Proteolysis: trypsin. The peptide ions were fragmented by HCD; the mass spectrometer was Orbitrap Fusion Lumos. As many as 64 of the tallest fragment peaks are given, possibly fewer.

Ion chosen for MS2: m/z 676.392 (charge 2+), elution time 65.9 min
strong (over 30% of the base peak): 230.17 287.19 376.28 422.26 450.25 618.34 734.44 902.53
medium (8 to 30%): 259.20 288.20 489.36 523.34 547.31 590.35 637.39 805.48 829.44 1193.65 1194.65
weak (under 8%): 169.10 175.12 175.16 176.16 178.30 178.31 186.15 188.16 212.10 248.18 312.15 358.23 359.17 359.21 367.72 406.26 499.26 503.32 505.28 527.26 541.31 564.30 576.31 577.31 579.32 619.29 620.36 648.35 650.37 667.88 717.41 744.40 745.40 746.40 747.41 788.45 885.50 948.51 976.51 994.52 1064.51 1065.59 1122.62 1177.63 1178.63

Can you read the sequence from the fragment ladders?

The precursor at m/z 676.392, charge 2+, has a neutral mass of 1350.769 Da.

y ions read from the C-terminal end; the starting point is water plus a proton (19.018):
y1 376.28: +357.26 = K(+229.16)
y2 523.34: +147.06 = F
y3 637.39: +114.05 = N
y4 734.44: +97.05 = P
y5 805.48: +71.04 = A
y6 902.53: +97.05 = P
y7 1065.59: +163.06 = Y
Going from the last y ion to the whole peptide (MH+): 286.19 = G with the terminal +229.16

b series, read from the N-terminus, beginning at a proton (1.007):
b1 287.19: +286.18 = G with the terminal +229.16
b2 450.25: +163.06 = Y
b3 547.31: +97.06 = P
b4 618.34: +71.03 = A
b6 829.44: +211.10 = a gap that fits N + P (order open)
b7 976.51: +147.07 = F
From the final b ion to the whole peptide (MH+ minus water): 357.26 = K(+229.16)

The matched peptide reads (+229.16)-GYPAPNFK(+229.16) and has a calculated mass of 1350.770 Da.

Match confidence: almost certain
Fragment matches: internal PA at 169.10, internal PN at 212.10, intact tag at 230.17, a1 at 259.20, b1 at 287.19, internal PNF at 359.17, y4-NH3²⁺ at 359.21, y4²⁺ at 367.72, y1 at 376.28, a2 at 422.26, b2 at 450.25, y2 at 523.34, internal PAPNF at 527.26, b3 at 547.31, a4 at 590.35, b4 at 618.34, y3-NH3 at 620.36, y3 at 637.39, prec-NH3²⁺ at 667.88, y4-NH3 at 717.41, y4 at 734.44, y5-NH3 at 788.45, y5 at 805.48, b6 at 829.44, y6-NH3 at 885.50, y6 at 902.53, a7 at 948.51, b7 at 976.51, y7 at 1065.59